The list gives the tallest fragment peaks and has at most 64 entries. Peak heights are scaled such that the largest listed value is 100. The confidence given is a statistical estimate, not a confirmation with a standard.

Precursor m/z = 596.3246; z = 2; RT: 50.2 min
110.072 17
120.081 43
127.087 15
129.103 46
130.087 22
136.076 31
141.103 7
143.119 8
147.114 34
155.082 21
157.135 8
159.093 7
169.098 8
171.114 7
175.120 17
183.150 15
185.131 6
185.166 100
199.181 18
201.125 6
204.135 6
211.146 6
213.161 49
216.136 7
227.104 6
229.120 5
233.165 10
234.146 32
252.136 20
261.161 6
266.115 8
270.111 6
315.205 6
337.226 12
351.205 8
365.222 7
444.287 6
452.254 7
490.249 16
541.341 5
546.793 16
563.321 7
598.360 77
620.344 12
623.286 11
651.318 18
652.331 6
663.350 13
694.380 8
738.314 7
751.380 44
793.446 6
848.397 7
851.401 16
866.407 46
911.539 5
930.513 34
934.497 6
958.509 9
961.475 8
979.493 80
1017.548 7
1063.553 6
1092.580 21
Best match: VLLDMGPPISK + a sodium ion in place of a proton (+21.982 Da) (site open), probability 0.90
Measured neutral mass: 1190.635 Da
Fragment ions:
110.072 17 ?
120.081 43 ?
127.087 15 int. GP-CO
129.103 46 y1-H2O
130.087 22 y1-NH3
136.076 31 ?
141.103 7 ?
143.119 8 ?
147.114 34 y1
155.082 21 int. GP
157.135 8 ?
159.093 7 ?
169.098 8 ?
171.114 7 ?
175.120 17 ?
183.150 15 int. PI-CO
185.131 6 ?
185.166 100 a2
199.181 18 ?
201.125 6 int. IS
204.135 6 ?
211.146 6 int. PI
213.161 49 b2
216.136 7 y2-H2O
227.104 6 ?
229.120 5 ?
233.165 10 ?
234.146 32 y2
252.136 20 int. GPP
261.161 6 ?
266.115 8 ?
270.111 6 ?
315.205 6 ?
337.226 12 ?
351.205 8 ?
365.222 7 int. GPPI
444.287 6 y4
452.254 7 ?
490.249 16 y9²⁺
541.341 5 y5
546.793 16 y10²⁺
563.321 7 ?
598.360 77 y6
620.344 12 ?
623.286 11 ?
651.318 18 b6
652.331 6 ?
663.350 13 ?
694.380 8 ?
738.314 7 ?
751.380 44 ?
793.446 6 ?
848.397 7 y8-H2O
851.401 16 ?
866.407 46 y8
911.539 5 ?
930.513 34 a9
934.497 6 ?
958.509 9 b9
961.475 8 y9-H2O
979.493 80 y9
1017.548 7 ?
1063.553 6 ?
1092.580 21 y10

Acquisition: The digesting enzyme was trypsin. For these spectra the fragmentation method was HCD.